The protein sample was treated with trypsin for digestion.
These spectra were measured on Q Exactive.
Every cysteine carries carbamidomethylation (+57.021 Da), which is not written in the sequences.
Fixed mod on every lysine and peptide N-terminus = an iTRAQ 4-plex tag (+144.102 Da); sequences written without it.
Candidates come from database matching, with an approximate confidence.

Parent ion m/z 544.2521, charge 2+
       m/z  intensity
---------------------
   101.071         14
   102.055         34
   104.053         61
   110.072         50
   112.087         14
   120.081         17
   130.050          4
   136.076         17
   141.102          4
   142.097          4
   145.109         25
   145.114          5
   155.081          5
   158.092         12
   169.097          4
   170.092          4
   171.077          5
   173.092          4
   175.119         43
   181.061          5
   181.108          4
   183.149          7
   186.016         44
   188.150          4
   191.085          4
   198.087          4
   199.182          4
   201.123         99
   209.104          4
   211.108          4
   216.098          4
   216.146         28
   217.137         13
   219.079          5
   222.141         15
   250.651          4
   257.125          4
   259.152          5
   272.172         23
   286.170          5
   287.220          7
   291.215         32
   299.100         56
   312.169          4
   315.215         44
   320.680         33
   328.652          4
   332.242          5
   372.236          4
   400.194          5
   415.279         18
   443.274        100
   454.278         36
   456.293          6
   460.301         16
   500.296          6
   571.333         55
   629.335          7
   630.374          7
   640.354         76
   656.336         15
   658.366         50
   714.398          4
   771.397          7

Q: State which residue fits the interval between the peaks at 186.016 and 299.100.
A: Here the gap is 113.084, a match for leucine or isoleucine (L/I) with its residue mass of 113.084.

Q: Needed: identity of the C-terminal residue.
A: Serine, written S.

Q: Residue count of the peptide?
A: The peptide is 8 residues long.

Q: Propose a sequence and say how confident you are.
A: AVQQSMLS[Phospho] 99%

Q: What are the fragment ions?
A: imm Q (101.071); imm M (104.053); cleaved tag (145.109); y1 (186.016); a1 (188.150); internal SM-CO (191.085); internal QS-H2O (198.087); y2-H3PO4 (201.123); internal QS (216.098); b1 (216.146); internal SM (219.079); internal QQ (257.125); a2 (287.220); y2 (299.100); b2 (315.215); a3 (415.279); b3 (443.274); b4 (571.333); a5 (630.374); b5-H2O (640.354); b5 (658.366); b6-H2O (771.397)